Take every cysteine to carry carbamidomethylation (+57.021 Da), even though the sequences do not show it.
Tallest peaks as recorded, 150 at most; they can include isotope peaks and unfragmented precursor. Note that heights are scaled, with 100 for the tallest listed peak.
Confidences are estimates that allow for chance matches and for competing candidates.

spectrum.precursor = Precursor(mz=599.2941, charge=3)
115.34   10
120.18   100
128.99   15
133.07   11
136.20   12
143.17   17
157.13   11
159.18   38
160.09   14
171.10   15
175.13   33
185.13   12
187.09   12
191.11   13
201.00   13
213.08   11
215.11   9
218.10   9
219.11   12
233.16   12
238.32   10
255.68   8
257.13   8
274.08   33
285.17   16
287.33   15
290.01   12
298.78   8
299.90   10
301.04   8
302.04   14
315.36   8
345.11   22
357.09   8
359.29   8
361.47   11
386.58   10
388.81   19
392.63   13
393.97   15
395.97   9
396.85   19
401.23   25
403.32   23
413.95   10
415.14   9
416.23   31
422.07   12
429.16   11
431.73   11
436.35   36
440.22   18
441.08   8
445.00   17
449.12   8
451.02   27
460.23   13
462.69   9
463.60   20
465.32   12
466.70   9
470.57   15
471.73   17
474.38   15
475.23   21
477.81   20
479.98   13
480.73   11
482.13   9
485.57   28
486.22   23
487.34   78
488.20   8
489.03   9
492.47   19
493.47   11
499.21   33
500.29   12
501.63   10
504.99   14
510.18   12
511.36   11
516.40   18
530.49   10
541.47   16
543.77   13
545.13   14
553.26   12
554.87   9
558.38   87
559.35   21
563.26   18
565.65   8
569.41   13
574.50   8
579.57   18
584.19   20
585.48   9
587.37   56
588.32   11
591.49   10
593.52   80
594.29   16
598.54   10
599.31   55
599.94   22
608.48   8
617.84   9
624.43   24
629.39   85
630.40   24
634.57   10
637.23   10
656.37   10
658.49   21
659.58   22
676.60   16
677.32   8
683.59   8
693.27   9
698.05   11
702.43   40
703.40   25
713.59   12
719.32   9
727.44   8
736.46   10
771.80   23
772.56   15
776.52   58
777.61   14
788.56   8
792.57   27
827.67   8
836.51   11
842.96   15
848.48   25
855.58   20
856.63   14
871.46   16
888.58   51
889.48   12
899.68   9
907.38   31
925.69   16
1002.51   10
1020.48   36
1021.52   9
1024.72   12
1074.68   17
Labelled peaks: 175.13 is y1, 274.08 is y2, 416.23 is y4, 487.34 is y5, 558.38 is y6, 629.39 is y7, 776.52 is y8, 388.81 is y8^2, 233.16 is b2, 907.38 is b8, 1020.48 is b9, 157.13 is y1-18, 215.11 is b2-18, 593.52 is precursor-18^3, 120.18 is imm F, 488.20 is y5 iso1, 559.35 is y6 iso1, 630.40 is y7 iso1, 777.61 is y8 iso1, 1021.52 is b9 iso1
Candidates, best first:
1. MTEPDFDALFAAAAAVR: almost certain, 99%
Modified residues: none
Calculated mass: 1794.8611 Da
Mass error: -0.3 ppm
Bond coverage: 9 of 16
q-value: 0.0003
Neutral mass: 1794.860 Da

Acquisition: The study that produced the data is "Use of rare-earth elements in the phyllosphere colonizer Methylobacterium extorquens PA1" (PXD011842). The biological source of the sample is Methylorubrum extorquens PA1. Sample conditions: strain: PA1; material: bacterial cells. Protease for the digest: trypsin. Acquisition: HCD on Orbitrap Fusion. Fragments were measured at unit resolution, so match them within 0.5 m/z.